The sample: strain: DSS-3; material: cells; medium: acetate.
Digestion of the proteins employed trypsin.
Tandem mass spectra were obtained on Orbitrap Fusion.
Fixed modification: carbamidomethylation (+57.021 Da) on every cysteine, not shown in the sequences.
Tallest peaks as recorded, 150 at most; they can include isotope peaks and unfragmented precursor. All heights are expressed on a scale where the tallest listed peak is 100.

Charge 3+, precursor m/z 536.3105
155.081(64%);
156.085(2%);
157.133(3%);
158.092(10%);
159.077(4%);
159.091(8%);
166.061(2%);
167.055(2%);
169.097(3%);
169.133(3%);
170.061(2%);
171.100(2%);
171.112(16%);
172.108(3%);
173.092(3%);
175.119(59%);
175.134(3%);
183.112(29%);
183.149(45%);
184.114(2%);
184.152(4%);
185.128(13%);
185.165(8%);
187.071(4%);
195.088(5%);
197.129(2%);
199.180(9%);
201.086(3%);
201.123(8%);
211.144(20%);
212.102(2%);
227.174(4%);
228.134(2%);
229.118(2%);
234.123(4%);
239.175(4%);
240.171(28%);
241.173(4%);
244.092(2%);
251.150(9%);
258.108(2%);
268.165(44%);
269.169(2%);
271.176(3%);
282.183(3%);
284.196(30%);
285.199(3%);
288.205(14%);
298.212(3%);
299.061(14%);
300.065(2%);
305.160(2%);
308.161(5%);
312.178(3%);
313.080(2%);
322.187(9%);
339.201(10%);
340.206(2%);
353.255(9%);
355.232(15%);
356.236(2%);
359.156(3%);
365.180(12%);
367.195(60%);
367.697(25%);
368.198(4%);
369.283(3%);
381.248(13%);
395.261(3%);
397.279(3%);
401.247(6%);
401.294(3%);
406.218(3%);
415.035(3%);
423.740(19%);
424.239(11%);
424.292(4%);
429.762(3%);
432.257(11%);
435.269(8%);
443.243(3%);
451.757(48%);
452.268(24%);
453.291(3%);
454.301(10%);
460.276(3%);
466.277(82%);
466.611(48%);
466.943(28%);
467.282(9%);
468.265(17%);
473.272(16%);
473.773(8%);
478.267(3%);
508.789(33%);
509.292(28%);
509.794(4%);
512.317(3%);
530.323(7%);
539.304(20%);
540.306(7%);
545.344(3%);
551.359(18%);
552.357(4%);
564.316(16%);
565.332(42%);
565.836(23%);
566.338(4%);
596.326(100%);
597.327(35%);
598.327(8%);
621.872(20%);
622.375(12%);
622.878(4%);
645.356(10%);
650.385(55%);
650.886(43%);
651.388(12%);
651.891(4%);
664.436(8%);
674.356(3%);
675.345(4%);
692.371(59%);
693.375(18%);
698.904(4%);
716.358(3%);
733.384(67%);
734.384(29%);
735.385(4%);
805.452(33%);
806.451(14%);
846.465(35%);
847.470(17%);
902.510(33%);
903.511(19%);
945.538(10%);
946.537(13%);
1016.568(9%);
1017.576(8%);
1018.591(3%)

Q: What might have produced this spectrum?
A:
1. (-17.03)-QVPGLLAVLHGAGVHR (0.99)

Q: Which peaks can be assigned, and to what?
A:
y6	596.326
y14^3+	466.277
y7	733.384
int. PG	155.081
y7^2+	367.195
y1	175.119
y13^2+	650.385
y14^3+ isotope	466.611
int. PGL	268.165
y13^2+ isotope	650.886
y11^2+	565.332
y8	846.465
y6 isotope	597.327
y10^2+	508.789
int. GLL	284.196
a2	183.112
y7 isotope	734.384
y14^3+ 2nd isotope	466.943
y10^2+ isotope	509.292
y7^2+ isotope	367.697
y11^2+ isotope	565.836
y5	539.304
y12^2+	621.872
y8^2+	423.740
y8 isotope	847.470
y4	468.265
int. GL	171.112
y9^2+	473.272
int. GLLA	355.232
int. LA	185.128
int. PGLL	381.248
y12^2+ isotope	622.375
y13^2+ 2nd isotope	651.388
b4	365.180
y8^2+ isotope	424.239
y9	945.538
b7-NH3	645.356
y1-NH3	158.092
int. LL-CO	199.180
int. LH	251.150
y14^3+ 3rd isotope	467.282
y10	1016.568
y9^2+ isotope	473.773
y6 2nd isotope	598.327
y10 isotope	1017.576
y5 isotope	540.306
b3	308.161
int. HG	195.088
y12^2+ 2nd isotope	622.878
int. LL	227.174
y11^2+ 2nd isotope	566.338
y13^2+ 3rd isotope	651.891
y7 2nd isotope	735.385
y14^2+	698.904
y7^2+ 2nd isotope	368.198
y10^2+ 2nd isotope	509.794
int. GLL isotope	285.199
y2	312.178
b5	478.267
int. LLAV	397.279
int. LLA	298.212
y7-NH3	716.358
int. LA-CO	157.133
int. VP-CO	169.133
int. GLLA isotope	356.236
a2 isotope	184.114
int. PGL isotope	269.169
int. PG isotope	156.085
int. AGV	228.134
int. VP	197.129